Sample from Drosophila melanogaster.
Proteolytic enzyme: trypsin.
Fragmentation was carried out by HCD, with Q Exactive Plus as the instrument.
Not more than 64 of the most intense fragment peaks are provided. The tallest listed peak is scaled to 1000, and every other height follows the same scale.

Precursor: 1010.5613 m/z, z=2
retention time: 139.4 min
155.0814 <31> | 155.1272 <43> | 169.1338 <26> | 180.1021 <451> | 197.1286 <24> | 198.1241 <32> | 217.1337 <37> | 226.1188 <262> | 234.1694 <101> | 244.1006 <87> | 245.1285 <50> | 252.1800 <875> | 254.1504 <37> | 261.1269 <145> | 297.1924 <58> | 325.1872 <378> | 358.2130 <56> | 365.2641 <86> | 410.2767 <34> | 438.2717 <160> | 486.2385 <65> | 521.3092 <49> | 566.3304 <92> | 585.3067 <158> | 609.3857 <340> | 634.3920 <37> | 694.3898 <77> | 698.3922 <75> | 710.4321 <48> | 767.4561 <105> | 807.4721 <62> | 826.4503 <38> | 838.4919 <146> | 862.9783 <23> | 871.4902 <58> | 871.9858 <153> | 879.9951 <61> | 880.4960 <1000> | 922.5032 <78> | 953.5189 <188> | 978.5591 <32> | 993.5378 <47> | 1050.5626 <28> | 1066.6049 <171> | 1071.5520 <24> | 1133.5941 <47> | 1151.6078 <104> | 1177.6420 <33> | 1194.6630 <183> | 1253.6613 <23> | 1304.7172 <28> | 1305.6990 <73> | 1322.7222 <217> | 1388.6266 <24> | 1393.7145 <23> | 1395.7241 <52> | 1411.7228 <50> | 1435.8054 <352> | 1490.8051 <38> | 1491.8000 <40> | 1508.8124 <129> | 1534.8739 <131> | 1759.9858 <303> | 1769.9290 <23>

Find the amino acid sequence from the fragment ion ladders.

A precursor at m/z 1010.5613 with charge 2+ means a neutral mass of 2019.108 Da.

y fragments, read from the C-terminus, starting with one water and one proton (19.018):
y1 155.1272: +136.1094 = K(+8.01)
y2 252.1800: +97.0528 = P
y3 365.2641: +113.0841 = L/I
y5 609.3857: +244.1216 = possibly F + P, or L/I + M
y6 710.4321: +101.0464 = T
y7 767.4561: +57.0240 = G
y8 838.4919: +71.0358 = A
y9 953.5189: +115.0270 = D
y10 1066.6049: +113.0860 = L/I
y11 1194.6630: +128.0581 = Q
y12 1322.7222: +128.0592 = Q
y13 1435.8054: +113.0832 = L/I
y14 1534.8739: +99.0685 = V
y16 1759.9858: +225.1119 = possibly P + Q
Gap from the last y ion to MH+: 260.13 = possibly L/I + M(+15.99), or P + Y

b ions read from the N-terminal end; the starting point is a proton (1.007):
b2 261.1269: +260.1196 = possibly L/I + M(+15.99), or P + Y
b4 486.2385: +225.1116 = possibly P + Q
b5 585.3067: +99.0682 = V
b6 698.3922: +113.0855 = L/I
b7 826.4503: +128.0581 = Q
b(n) 1253.6613: +427.2110 = a gap (residues unknown)
b(n) 1411.7228: +158.0615 = possibly A + S, or G + T

That gives [260.1196 Da][225.1116 Da]VLQQLDAGT[244.1216 Da]LPK(+8); these steps do not settle the rest. L = Leu or Ile.

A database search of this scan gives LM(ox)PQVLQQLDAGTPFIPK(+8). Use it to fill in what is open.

The gap of 260.1196 is LM(ox), calculated 260.119.
The gap of 225.1116 is PQ, calculated 225.111.
The gap of 244.1216 is PF, calculated 244.121.
Whole peptide: calculated 2019.095 Da, measured 2019.108.

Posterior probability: 0.99
Ions assigned: y1 at 155.1272 | b2-CH4SO at 197.1286 | internal PQ-CO at 198.1241 | internal PF-CO at 217.1337 | internal PQ at 226.1188 | y2-H2O at 234.1694 | internal PF at 245.1285 | y2 at 252.1800 | b2 at 261.1269 | internal PQV at 325.1872 | internal PFI at 358.2130 | y3 at 365.2641 | internal PQVL at 438.2717 | b4 at 486.2385 | b5-CH4SO at 521.3092 | internal PQVLQ at 566.3304 | b5 at 585.3067 | y5 at 609.3857 | b6-CH4SO at 634.3920 | internal PQVLQQ at 694.3898 | b6 at 698.3922 | y6 at 710.4321 | y7 at 767.4561 | b7 at 826.4503 | y8 at 838.4919 | y16-H2O++ at 871.4902 | y16-NH3++ at 871.9858 | y16++ at 880.4960 | y9 at 953.5189 | p-CH4SO++ at 978.5591 | b9-NH3 at 1050.5626 | y10 at 1066.6049 | y11-NH3 at 1177.6420 | y11 at 1194.6630 | b11 at 1253.6613 | y12-H2O at 1304.7172 | y12-NH3 at 1305.6990 | y12 at 1322.7222 | b13-H2O at 1393.7145 | b13 at 1411.7228 | y13 at 1435.8054 | y14 at 1534.8739 | y16 at 1759.9858